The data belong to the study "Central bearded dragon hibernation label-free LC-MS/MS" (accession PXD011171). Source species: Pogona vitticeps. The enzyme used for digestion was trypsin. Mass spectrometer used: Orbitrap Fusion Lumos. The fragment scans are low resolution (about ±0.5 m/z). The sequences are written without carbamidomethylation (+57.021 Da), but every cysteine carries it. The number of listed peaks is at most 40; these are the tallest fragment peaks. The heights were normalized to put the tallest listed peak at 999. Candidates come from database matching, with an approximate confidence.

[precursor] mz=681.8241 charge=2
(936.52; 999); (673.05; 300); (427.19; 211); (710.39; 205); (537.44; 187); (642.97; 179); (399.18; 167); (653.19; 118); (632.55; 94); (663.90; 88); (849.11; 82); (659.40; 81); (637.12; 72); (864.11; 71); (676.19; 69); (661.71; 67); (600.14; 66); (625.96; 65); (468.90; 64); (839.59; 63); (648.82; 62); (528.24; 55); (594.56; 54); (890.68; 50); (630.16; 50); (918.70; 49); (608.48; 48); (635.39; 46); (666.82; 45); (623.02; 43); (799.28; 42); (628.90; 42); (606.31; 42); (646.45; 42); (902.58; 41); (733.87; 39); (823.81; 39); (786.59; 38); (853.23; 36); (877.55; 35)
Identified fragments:
399.18	a4
427.19	b4
468.90	y8²⁺
537.44	y9²⁺
653.19	b6
673.05	precursor-H2O²⁺
710.39	y6
839.59	y7
936.52	y8
Peptide matches: {"SSDHPEPLHTSR": "90%"}
Elemental formula: C56H87N19O21 | Calculated monoisotopic mass: 1361.6324 Da | Error: +0.9 ppm | Backbone bonds with an ion: 4 of 11 | From protein: Receptor-type tyrosine-protein phosphatase N2 (PTPRN2, A0ABM5GMW9) | Species: Pogona vitticeps | Residues whose order the peaks leave open: S1-D3, P7-R12